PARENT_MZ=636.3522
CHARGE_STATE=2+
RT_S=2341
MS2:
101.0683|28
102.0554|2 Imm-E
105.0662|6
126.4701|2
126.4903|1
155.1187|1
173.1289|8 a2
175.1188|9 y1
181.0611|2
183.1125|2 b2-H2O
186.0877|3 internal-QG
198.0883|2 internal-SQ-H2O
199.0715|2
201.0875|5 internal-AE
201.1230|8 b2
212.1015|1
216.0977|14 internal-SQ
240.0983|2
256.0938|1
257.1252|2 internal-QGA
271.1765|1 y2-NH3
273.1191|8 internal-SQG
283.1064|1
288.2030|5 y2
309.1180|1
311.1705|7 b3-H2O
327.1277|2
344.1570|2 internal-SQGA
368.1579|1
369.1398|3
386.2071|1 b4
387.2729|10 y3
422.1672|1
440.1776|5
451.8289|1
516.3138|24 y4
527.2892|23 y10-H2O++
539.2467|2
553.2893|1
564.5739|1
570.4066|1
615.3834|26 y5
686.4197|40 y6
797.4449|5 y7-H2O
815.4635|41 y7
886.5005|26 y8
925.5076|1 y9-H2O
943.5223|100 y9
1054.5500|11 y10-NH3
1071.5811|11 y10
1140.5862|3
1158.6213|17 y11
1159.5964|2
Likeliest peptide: ISQGAEAVEVLR
Estimated confidence: very high
Modifications: none
Theoretical neutral mass: 1270.6881 Da
Cleavages seen: 11 of 11
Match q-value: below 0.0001
Measured neutral mass: 1270.690 Da
Residues whose order the peaks leave open: none

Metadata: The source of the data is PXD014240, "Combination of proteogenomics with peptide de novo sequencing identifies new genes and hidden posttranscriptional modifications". Taxonomy: Sordaria macrospora. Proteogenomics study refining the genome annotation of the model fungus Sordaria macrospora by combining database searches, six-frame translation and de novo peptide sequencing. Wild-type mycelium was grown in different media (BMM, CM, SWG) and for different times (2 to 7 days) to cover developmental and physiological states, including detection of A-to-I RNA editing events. Recorded for this sample: strain: R19027 (wild type); genotype: wild type; genome: PRJNA391581; material: mycelium; time: 7 days; medium: BMM liquid medium; method: trypsin digestion, pH 8. Proteins were proteolysed with trypsin.